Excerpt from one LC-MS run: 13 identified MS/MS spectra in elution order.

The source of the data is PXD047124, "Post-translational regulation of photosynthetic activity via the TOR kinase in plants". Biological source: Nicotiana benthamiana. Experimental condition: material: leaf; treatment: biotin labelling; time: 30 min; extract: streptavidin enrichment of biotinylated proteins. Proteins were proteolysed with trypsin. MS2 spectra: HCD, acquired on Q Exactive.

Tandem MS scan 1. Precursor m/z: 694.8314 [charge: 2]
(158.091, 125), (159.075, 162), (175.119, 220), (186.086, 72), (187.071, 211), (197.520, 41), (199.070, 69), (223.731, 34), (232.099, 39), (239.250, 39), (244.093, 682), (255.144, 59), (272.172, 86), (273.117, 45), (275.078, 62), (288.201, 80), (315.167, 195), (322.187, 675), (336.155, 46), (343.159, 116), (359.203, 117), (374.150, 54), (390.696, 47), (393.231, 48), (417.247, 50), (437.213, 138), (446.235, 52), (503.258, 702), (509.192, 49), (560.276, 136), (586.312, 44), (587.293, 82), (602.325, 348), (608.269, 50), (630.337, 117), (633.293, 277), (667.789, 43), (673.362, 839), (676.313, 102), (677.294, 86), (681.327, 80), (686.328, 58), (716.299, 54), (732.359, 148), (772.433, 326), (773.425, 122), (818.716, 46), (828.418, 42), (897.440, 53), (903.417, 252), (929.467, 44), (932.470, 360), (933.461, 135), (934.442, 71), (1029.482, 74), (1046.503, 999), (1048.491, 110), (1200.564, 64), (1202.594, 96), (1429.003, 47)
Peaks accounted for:
175.119: y1
272.172: y2
359.203: y3
446.235: y4
503.258: y5
602.325: y6
673.362: y7
772.433: y8
1046.503: y10
1202.594: y12
187.071: b2
244.093: b3
343.159: b4
716.299: b7
158.091: y1-17
255.144: y2-17
1029.482: y10-17
159.075: a2
315.167: a4
275.078: internal NC(cam)
374.150: internal VNC(cam)
Candidate: DAGVNC(cam)VAVGSSPR
ID confidence: 0.99
Other contenders: none

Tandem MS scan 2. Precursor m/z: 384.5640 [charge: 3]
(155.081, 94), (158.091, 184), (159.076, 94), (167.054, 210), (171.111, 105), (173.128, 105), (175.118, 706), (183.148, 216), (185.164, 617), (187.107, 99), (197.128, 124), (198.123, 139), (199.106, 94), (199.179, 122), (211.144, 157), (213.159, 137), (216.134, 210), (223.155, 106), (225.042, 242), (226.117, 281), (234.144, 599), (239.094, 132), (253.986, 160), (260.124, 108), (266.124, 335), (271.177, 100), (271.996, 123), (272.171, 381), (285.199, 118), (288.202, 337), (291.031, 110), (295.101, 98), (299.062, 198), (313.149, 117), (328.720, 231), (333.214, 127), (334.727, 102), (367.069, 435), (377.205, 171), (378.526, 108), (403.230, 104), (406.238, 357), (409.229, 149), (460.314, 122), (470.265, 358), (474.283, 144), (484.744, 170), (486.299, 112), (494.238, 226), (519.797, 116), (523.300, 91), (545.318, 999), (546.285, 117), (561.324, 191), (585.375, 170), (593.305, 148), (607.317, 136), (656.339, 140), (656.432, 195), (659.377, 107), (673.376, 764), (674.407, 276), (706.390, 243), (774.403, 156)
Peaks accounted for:
234.144: y2
333.214: y3
561.324: y5
674.407: y6
406.238: y7(2+)
470.265: y9(2+)
519.797: y10(2+)
213.159: b2
706.390: b7
216.134: y2-18
185.164: a2
266.124: internal GAH
Candidate: LVGAHIDLVSK
ID confidence: 0.99
Other contenders: none

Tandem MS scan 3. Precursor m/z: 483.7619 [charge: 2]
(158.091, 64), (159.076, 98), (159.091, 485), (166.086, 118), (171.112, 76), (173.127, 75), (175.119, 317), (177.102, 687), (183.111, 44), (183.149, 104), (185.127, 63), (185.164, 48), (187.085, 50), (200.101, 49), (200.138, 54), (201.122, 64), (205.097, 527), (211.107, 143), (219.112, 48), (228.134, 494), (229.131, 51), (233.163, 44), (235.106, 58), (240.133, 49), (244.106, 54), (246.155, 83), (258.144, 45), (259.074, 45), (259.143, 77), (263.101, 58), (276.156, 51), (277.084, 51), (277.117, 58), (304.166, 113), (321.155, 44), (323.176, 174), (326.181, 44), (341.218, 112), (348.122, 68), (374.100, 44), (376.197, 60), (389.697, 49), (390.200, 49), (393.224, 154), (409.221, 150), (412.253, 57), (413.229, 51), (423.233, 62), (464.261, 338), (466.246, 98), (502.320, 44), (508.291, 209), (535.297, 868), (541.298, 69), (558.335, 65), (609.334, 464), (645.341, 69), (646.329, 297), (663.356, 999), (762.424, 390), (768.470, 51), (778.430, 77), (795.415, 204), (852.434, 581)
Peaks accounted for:
175.119: y1
246.155: y2
393.224: y3
464.261: y4
535.297: y5
663.356: y6
762.424: y7
205.097: b2
304.166: b3
158.091: y1-17
229.131: y2-17
376.197: y3-17
646.329: y6-17
187.085: b2-18
177.102: a2
200.101: internal QA
200.138: internal VQ-28
219.112: internal AF
228.134: internal VQ
Candidate: GFVQAAFAR
ID confidence: 0.99
Other contenders: none

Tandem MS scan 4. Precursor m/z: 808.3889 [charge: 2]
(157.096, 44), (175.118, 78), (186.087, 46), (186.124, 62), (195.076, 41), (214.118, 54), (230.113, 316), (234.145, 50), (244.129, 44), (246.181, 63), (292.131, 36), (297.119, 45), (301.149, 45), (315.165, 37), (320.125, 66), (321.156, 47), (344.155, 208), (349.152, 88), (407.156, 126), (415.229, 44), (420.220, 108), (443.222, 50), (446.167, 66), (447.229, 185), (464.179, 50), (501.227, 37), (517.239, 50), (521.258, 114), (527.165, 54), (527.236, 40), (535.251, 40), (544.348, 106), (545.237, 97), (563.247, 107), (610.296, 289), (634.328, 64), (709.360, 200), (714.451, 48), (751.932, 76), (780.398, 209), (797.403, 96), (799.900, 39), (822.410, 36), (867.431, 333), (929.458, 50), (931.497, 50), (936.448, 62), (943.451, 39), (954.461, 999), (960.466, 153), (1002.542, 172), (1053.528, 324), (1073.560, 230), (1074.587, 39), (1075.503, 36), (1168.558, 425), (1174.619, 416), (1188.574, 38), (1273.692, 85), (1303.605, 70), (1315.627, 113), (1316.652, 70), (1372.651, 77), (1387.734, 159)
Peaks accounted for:
175.118: y1
447.229: y4
610.296: y5
709.360: y6
780.398: y7
867.431: y8
954.461: y9
1053.528: y10
1168.558: y11
1315.627: y12
1372.651: y13
157.096: b2
244.129: b3
301.149: b4
563.247: b6
936.448: y9-18
545.237: b6-18
535.251: a6
292.131: internal SGF
320.125: internal GFD
349.152: internal GSGF
407.156: internal SGFD
Candidate: VGSGFDVSSAVYGSQR
ID confidence: 0.99
Other contenders: none

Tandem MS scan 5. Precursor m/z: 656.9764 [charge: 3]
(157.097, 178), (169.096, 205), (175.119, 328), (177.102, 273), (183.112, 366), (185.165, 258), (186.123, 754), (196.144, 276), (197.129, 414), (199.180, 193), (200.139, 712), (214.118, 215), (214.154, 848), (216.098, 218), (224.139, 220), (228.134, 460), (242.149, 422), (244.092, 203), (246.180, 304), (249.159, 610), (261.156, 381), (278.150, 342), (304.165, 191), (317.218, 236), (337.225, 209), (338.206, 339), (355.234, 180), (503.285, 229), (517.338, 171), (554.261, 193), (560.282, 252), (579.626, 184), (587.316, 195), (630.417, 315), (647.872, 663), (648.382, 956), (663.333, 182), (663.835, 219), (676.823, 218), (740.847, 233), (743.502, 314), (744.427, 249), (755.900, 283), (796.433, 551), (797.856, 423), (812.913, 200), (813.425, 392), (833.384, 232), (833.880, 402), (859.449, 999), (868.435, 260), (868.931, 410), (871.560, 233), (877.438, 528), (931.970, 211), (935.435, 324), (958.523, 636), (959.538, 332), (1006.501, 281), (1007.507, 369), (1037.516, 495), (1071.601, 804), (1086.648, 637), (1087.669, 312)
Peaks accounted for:
246.180: y2
197.129: y3(2+)
740.847: y13(2+)
797.856: y14(2+)
833.384: y15(2+)
935.435: y17(2+)
157.097: b2
304.165: b3
648.382: y6-18
796.433: y7-17
833.880: y15(2+) isotope
Candidate: VGFANEDNDGHFTATFVK
ID confidence: 0.90
Other contenders: none

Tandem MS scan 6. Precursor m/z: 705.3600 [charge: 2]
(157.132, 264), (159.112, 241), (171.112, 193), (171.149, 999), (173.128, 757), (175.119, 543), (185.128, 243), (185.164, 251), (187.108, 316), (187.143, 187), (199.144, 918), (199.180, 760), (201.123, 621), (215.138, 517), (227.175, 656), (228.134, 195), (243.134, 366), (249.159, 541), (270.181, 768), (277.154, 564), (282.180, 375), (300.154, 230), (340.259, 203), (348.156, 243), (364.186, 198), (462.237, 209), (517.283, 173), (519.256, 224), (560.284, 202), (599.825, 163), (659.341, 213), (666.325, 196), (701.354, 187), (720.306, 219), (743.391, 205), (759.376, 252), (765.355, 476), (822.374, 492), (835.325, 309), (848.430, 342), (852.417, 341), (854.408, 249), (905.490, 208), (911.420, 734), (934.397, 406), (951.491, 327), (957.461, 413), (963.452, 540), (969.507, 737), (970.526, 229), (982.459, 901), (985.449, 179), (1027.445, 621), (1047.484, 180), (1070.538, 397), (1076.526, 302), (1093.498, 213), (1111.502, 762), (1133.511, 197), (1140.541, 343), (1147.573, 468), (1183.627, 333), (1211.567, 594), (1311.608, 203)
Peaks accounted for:
175.119: y1
765.355: y6
1027.445: y8
1140.541: y9
1211.567: y10
199.144: b2
270.181: b3
701.354: y6-64
848.430: y7-64
963.452: y8-64
1147.573: y10-64
957.461: b9-18
171.149: a2
300.154: internal ALD
Candidate: VVALDFSENM(ox)LR
ID confidence: 0.90
Other contenders: none

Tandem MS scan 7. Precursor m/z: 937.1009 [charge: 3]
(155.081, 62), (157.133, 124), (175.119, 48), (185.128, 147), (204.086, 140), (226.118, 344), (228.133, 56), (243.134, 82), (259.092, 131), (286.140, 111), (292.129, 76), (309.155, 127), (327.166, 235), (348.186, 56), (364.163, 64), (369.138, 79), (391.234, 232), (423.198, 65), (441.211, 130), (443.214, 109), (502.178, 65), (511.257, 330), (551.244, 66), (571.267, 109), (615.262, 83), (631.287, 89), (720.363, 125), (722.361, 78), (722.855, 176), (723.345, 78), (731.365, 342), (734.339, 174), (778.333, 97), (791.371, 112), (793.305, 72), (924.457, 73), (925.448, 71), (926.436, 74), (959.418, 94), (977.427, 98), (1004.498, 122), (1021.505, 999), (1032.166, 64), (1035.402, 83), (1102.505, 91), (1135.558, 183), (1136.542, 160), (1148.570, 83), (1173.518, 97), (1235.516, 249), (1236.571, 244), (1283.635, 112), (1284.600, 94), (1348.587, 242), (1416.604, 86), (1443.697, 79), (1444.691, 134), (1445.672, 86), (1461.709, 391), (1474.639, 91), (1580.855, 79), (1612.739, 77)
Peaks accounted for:
391.234: y3
720.363: y6
924.457: y8
1021.505: y9
511.257: y9(2+)
1135.558: y10
1461.709: y13
731.365: y13(2+)
185.128: b2
443.214: b4
571.267: b5
734.339: b6
791.371: b7
977.427: b9
1235.516: b11
1348.587: b12
1004.498: y9-17
1443.697: y13-18
1444.691: y13-17
722.361: y13-18(2+)
722.855: y13-17(2+)
959.418: b9-18
157.133: a2
155.081: internal PG
226.118: internal PQ
243.134: internal LE
259.092: internal EE
292.129: internal QY
309.155: internal PQT-18
327.166: internal PQT
441.211: internal PQTN
631.287: internal PGFNNT
Candidate: ALEEQYGGEEELPQTNPGFNNTPFK
ID confidence: 0.99
Other contenders: none

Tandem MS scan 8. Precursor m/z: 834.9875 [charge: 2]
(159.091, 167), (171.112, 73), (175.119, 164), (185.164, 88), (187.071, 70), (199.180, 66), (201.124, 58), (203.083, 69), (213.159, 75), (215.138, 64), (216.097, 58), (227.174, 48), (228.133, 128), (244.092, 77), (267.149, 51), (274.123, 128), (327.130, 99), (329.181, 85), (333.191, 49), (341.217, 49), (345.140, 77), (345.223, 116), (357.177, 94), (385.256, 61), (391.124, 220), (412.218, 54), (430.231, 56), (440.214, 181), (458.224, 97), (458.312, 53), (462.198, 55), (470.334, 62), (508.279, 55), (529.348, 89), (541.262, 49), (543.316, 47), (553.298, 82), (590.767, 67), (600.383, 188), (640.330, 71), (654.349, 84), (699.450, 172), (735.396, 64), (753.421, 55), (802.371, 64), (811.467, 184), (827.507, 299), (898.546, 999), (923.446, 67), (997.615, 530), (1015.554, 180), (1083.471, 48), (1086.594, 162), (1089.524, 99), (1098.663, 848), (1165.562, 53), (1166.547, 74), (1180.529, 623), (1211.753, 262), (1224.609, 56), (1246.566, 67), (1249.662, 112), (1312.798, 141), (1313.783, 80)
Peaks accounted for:
175.119: y1
345.223: y3
458.312: y4
529.348: y5
600.383: y6
699.450: y7
827.507: y8
898.546: y9
997.615: y10
1098.663: y11
1211.753: y12
1312.798: y13
171.112: b2
228.133: b3
357.177: b4
458.224: b5
440.214: b5-18
553.298: b6-18
654.349: b7-18
753.421: b8-18
329.181: a4
430.231: a5
187.071: internal GE
201.124: internal TV
215.138: internal TL
244.092: internal GGE
345.140: internal GGET
Candidate: LGGETLTVAQVAAIAVR
ID confidence: 0.99
Other contenders: none

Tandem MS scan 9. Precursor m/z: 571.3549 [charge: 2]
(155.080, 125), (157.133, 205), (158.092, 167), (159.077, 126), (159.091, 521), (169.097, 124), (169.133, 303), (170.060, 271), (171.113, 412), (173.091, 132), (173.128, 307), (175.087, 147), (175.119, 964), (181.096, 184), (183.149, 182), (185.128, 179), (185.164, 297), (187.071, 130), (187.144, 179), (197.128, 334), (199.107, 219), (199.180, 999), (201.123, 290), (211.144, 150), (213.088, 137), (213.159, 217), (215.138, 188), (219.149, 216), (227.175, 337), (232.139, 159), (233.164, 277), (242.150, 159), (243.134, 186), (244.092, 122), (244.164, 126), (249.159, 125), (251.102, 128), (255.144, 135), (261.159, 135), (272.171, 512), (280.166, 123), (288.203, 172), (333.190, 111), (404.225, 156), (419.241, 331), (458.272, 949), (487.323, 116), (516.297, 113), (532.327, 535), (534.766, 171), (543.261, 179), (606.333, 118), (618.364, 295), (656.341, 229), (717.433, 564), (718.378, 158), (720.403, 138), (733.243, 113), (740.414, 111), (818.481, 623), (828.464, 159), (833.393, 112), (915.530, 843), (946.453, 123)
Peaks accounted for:
487.323: y4
618.364: y5
717.433: y6
818.481: y7
915.530: y8
458.272: y8(2+)
227.175: b2
199.180: a2
543.261: internal PTVMN
656.341: internal PTVMNL
Candidate: LLPTVMNLLK
ID confidence: 0.99
Other contenders: none

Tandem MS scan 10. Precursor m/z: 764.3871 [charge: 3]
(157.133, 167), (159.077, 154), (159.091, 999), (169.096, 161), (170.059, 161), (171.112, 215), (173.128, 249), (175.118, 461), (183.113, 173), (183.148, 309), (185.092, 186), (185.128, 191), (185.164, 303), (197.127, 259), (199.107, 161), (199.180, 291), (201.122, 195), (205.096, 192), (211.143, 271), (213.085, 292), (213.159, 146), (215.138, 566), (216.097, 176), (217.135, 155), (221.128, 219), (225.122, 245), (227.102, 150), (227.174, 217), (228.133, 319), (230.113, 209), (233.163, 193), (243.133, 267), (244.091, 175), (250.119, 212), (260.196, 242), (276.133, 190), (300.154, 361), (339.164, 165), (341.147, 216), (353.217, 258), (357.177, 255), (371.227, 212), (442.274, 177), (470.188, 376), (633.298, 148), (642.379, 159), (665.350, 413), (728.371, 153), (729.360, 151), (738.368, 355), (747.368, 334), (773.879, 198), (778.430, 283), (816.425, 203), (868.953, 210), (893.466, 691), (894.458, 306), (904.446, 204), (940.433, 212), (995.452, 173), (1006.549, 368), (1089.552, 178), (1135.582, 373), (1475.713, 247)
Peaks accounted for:
260.196: y2
665.350: y5
778.430: y6
893.466: y7
1006.549: y8
1135.582: y9
1475.713: y12
738.368: y12(2+)
773.879: y13(2+)
1089.552: y19(2+)
228.133: b2
357.177: b3
816.425: b8
371.227: y3-18
729.360: y12-18(2+)
339.164: b3-18
728.371: b7-17
276.133: internal AGF
341.147: internal PDQ
470.188: internal PDQE
Candidate: LNELAGFAPDQEIDLFEEIK
ID confidence: 0.99
Other contenders: none

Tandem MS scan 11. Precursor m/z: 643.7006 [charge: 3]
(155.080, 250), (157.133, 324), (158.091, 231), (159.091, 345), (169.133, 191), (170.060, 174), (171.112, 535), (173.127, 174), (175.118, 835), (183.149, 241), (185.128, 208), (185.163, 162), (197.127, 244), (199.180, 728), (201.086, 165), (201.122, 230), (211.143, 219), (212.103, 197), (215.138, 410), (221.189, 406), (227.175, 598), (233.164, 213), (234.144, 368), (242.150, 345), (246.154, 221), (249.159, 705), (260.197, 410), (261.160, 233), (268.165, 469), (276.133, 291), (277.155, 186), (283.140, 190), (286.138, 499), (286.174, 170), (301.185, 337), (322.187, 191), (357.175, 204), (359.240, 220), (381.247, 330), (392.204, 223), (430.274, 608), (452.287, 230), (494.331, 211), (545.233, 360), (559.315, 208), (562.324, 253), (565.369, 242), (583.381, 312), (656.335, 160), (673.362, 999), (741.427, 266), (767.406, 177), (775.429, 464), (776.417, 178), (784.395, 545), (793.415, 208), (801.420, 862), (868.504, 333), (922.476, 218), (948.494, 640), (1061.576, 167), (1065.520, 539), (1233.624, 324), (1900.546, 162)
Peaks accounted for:
175.118: y1
246.154: y2
359.240: y3
430.274: y4
559.315: y5
673.362: y6
801.420: y7
948.494: y8
1061.576: y9
1233.624: y11
227.175: b2
583.381: b6
868.504: b9
158.091: y1-17
656.335: y6-17
784.395: y7-17
392.204: y7-18(2+)
381.247: b4-18
494.331: b5-18
565.369: b6-18
199.180: a2
157.133: internal LA-28
171.112: internal LG
185.128: internal LA
197.127: internal TL-18
201.086: internal EA
215.138: internal TL
233.164: internal LF-28
242.150: internal ALG
261.160: internal LF
268.165: internal LAT-18
276.133: internal FQ
286.138: internal LGD
286.174: internal LAT
357.175: internal ALGD
Candidate: LLATLALGDLFQNEALAR
ID confidence: 0.99
Other contenders: none

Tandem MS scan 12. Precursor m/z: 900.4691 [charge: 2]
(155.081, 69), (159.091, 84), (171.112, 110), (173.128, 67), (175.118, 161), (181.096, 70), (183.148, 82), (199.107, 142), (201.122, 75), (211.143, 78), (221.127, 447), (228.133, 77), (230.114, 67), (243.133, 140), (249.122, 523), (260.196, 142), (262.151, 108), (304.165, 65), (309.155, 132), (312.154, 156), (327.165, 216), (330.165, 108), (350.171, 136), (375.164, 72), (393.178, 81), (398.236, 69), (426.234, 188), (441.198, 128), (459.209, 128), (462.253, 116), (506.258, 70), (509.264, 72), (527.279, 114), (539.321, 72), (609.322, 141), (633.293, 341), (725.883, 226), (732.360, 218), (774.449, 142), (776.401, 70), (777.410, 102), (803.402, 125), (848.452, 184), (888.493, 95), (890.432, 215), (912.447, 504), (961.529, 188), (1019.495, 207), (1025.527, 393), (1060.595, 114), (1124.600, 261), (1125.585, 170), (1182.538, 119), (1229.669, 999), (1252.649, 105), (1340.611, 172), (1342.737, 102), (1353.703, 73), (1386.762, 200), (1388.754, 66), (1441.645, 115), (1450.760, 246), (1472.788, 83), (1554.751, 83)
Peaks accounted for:
260.196: y2
462.253: y4
609.322: y5
912.447: y8
1025.527: y9
1124.600: y10
1252.649: y11
1353.703: y12
1450.760: y13
725.883: y13(2+)
776.401: y14(2+)
249.122: b2
350.171: b3
888.493: b8
848.452: y8-64
961.529: y9-64
1060.595: y10-64
1386.762: y13-64
221.127: a2
309.155: internal PTQ-18
327.165: internal PTQ
398.236: internal QVLG
426.234: internal PTQV
539.321: internal PTQVL
Candidate: TFTPTQVLGM(ox)VFSDLK
ID confidence: 0.99
Other contenders: none

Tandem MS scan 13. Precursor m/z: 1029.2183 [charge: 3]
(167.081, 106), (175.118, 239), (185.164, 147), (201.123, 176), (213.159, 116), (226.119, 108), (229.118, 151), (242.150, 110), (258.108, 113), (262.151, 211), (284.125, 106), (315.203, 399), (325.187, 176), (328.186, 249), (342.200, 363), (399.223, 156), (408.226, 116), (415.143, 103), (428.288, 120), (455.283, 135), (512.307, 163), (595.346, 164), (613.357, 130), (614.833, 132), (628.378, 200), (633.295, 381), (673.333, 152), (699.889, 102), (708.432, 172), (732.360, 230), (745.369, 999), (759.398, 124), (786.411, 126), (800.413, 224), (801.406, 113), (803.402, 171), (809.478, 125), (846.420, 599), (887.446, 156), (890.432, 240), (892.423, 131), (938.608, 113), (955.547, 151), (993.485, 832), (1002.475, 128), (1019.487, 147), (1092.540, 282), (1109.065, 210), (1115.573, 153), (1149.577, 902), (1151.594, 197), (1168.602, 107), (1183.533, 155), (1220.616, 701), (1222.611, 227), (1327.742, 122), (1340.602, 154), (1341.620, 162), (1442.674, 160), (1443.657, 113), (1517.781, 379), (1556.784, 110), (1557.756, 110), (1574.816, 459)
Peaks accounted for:
745.369: y7
846.420: y8
993.485: y9
1149.577: y11
1220.616: y12
1517.781: y15
759.398: y15(2+)
1574.816: y16
213.159: b2
328.186: b3
512.307: b5
613.357: b6
955.547: b10
1115.573: b11
1327.742: b13
201.123: y2-17
1556.784: y16-18
595.346: b6-18
708.432: b7-18
809.478: b8-18
185.164: a2
229.118: internal DL
242.150: internal ALG
399.223: internal VDLA
415.143: internal PSDD
Candidate: IVDLATLTGAC(cam)IVALGPSIAGVFTPSDDLAK
ID confidence: 0.98
Other contenders: none